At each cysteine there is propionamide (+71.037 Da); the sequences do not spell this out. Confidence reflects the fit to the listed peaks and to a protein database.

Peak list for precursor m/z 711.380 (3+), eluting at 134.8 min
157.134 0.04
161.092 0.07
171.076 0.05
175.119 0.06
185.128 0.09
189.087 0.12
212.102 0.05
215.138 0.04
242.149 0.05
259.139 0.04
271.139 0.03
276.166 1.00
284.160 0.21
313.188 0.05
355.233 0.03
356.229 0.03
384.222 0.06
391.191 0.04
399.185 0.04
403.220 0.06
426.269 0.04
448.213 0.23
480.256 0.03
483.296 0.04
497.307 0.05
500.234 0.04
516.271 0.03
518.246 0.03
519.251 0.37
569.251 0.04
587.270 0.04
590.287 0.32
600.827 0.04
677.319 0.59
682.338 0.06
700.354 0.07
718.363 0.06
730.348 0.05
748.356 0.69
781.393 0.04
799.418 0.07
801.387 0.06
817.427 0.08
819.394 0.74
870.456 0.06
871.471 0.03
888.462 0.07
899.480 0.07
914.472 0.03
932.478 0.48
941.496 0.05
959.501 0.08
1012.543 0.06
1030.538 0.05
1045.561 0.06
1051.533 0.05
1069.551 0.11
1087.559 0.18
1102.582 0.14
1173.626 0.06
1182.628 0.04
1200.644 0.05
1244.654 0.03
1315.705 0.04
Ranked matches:
1. STLTDSLVAAAGIIAASAAGDTR: 99%
Modified residues: none; Molecular formula: C89H154N26O34; Share of listed intensity explained: 90%; Bonds covered: 19 of 22; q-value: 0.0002; Neutral mass: 2131.118 Da
Peak annotations:
157.13  internal IA-28
161.09  a2
171.08  b2-18
175.12  y1
185.13  internal IA
189.09  b2
215.14  internal TL
242.15  internal VAA
259.14  y2-17
271.14  internal AAAG
276.17  y2
284.16  b3-18
313.19  internal VAAA
355.23  internal LVAA
391.19  y3
403.22  b4
448.21  y4
500.23  b5-18
518.25  b5
519.25  y5
587.27  b6-18
590.29  y6
677.32  y7
700.35  b7-18
718.36  b7
730.35  y8-18
748.36  y8
799.42  b8-18
801.39  y9-18
817.43  b8
819.39  y9
870.46  b9-18
888.46  b9
914.47  y10-18
932.48  y10
941.50  b10-18
959.50  b10
1030.54  b11
1045.56  y11
1069.55  b12-18
1087.56  b12
1102.58  y12
1173.63  y13
1182.63  b13-18
1200.64  b13
1244.65  y14
1315.71  y15

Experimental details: Conditions of this sample: method: Q Exactive HF. Digestion: trypsin. For these spectra the fragmentation method was HCD.